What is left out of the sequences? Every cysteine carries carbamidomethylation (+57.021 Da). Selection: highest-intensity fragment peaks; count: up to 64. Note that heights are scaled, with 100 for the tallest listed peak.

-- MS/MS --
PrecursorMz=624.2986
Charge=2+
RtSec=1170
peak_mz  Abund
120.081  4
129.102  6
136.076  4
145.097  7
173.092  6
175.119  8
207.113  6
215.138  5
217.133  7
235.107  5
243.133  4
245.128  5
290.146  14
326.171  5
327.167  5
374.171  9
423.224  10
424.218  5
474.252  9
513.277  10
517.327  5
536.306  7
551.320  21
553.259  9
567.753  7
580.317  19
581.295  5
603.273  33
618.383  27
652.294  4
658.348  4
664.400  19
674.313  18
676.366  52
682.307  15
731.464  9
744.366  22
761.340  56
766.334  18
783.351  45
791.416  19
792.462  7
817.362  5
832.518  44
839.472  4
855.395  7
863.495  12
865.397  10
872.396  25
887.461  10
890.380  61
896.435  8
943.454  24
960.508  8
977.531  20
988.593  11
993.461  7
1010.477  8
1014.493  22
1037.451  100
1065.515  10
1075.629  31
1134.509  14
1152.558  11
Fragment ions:
y9 1037.451
y8 890.380
y7 761.340
y5 603.273
y6 674.313
y2 290.146
y10 1134.509
int PFE 374.171
y1 175.119
y10++ 567.753
immonium F 120.081
ID: LPFESAPTDDR
Match confidence: 99%
Other possibilities: -
Molecular formula: C54H82N14O20
Error: -0.3 ppm
Explained intensity: 32%
Bond coverage: 8 of 10
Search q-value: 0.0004
Observed mass: 1246.583 Da
Residues whose order the peaks leave open: P7-D9

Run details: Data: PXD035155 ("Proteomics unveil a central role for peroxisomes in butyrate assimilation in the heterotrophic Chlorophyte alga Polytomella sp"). Species sampled: Polytomella sp. SAG 198.80. Sample conditions: strain: SAG 198.80; material: cells; medium: HAP medium with acetate (1 gC/L); time: exponential growth phase. Protein cleavage by trypsin. MS/MS acquired on Q Exactive HF.